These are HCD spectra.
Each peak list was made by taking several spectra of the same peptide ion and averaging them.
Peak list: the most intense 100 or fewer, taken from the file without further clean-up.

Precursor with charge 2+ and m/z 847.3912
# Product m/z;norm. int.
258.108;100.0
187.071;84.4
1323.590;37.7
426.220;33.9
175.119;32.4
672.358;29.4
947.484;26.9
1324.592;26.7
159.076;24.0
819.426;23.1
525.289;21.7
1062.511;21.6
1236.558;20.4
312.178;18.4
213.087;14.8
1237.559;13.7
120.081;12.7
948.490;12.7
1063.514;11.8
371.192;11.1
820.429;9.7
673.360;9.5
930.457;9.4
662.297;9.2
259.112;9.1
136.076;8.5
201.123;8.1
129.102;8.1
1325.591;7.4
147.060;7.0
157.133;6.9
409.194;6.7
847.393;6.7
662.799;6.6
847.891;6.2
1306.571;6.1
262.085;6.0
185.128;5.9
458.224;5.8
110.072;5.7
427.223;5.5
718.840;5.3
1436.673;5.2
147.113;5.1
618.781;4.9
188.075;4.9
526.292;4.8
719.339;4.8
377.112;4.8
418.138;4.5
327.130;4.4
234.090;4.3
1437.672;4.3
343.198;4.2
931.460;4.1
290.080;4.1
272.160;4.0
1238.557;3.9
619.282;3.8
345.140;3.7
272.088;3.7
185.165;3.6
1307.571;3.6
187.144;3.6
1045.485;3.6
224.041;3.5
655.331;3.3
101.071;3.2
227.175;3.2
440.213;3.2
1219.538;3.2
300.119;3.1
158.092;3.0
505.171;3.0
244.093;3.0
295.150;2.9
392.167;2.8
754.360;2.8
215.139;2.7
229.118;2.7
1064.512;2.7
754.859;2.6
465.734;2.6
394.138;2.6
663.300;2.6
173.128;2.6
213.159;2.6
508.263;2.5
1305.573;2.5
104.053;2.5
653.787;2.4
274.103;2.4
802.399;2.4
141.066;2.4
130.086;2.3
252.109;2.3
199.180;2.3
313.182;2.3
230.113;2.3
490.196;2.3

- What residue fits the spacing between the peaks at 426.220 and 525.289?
  The distance between the peaks is 99.069, which fits the residue mass of valine (V), 99.068.

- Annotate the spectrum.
    175.119 y1
  312.178 y2
  426.220 y3
  525.289 y4
  672.358 y5
  819.426 y6
  947.484 y7
  1062.511 y8
  1236.558 y9
  618.781 y9²⁺
  1323.590 y10
  662.297 y10²⁺
  1436.673 y11
  718.840 y11²⁺
  754.360 y12²⁺
  187.071 b2
  258.108 b3
  371.192 b4
  458.224 b5
  158.092 y1-NH3
  295.150 y2-NH3
  409.194 y3-NH3
  508.263 y4-NH3
  655.331 y5-NH3
  802.399 y6-NH3
  930.457 y7-NH3
  465.734 y7-NH3²⁺
  1045.485 y8-NH3
  1219.538 y9-NH3
  1305.573 y10-H2O
  1306.571 y10-NH3
  653.787 y10-NH3²⁺
  440.213 b5-H2O
  159.076 a2
  230.113 a3
  343.198 a4
  847.393 precursor²⁺
  157.133 int(AL-CO)
  173.128 int(LS-CO)
  185.128 int(AL)
  201.123 int(LS)
  234.090 int(SC(+71.04)-CO)
  244.093 int(DQ)
  252.109 int(NH)
  262.085 int(SC(+71.04))
  272.160 int(ALS)
  290.080 int(C(+71.04)D)
  377.112 int(SC(+71.04)D)
  418.138 int(C(+71.04)DQ)
  490.196 int(LSC(+71.04)D)
  505.171 int(SC(+71.04)DQ)
  101.071 imm(Q)
  110.072 imm(H)
  120.081 imm(F)
  188.075 b2 13C
  259.112 b3 13C
  313.182 y2 13C
  427.223 y3 13C
  526.292 y4 13C
  619.282 y9²⁺ 13C
  662.799 y10²⁺ 13C
  663.300 y10²⁺ 13C2
  673.360 y5 13C
  719.339 y11²⁺ 13C
  754.859 y12²⁺ 13C
  820.429 y6 13C
  847.891 precursor²⁺ 13C
  931.460 y7-NH3 13C
  948.490 y7 13C
  1063.514 y8 13C
  1064.512 y8 13C2
  1237.559 y9 13C
  1238.557 y9 13C2
  1307.571 y10-NH3 13C
  1324.592 y10 13C
  1325.591 y10 13C2
  1437.672 y11 13C

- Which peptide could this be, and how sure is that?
  DAALSC(+71.04)DQFFVNHR
Probability correct: 0.99
Could also be: n/a